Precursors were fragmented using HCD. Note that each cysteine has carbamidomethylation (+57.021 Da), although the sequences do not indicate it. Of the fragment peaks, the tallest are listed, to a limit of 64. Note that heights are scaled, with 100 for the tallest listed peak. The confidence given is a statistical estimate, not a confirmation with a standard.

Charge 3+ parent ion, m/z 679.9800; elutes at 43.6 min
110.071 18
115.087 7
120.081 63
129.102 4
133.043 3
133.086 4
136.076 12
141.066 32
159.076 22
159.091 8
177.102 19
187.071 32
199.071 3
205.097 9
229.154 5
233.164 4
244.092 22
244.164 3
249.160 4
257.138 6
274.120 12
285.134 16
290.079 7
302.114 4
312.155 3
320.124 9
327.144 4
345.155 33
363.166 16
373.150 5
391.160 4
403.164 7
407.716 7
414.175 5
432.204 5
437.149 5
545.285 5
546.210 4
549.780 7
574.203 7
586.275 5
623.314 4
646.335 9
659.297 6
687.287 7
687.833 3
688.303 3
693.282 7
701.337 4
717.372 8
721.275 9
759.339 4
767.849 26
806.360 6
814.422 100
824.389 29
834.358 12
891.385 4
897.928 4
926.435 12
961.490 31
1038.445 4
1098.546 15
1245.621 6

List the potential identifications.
{"ADGFLCEFHFPATCRPL": "99%"}

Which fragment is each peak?
814.422 y7; 120.081 F immonium; 187.071 b2; 961.490 y8; 824.389 y13 2+; 767.849 y12 2+; 159.076 a2; 244.092 b3; 177.102 internal-GF-CO; 110.071 H immonium; 363.166 a4; 285.134 internal-FH; 1098.546 y9; 926.435 y15 2+; 274.120 internal-LC; 646.335 y5; 205.097 internal-GF; 320.124 internal-DGF; 717.372 y6; 290.079 internal-CE; 574.203 internal-CEFH; 403.164 internal-LCE; 407.716 y7 2+; 549.780 y9 2+; 257.138 internal-FH-CO; 1245.621 y10; 414.175 internal-EFH; 437.149 internal-CEF; 545.285 y4; 586.275 internal-PATCR; 229.154 y2; 373.150 b4-H2O; 432.204 internal-FHF; 391.160 b4; 897.928 y14 2+; 623.314 y10 2+; 759.339 y12-NH3 2+; 133.043 C(cam) immonium; 687.833 y11 2+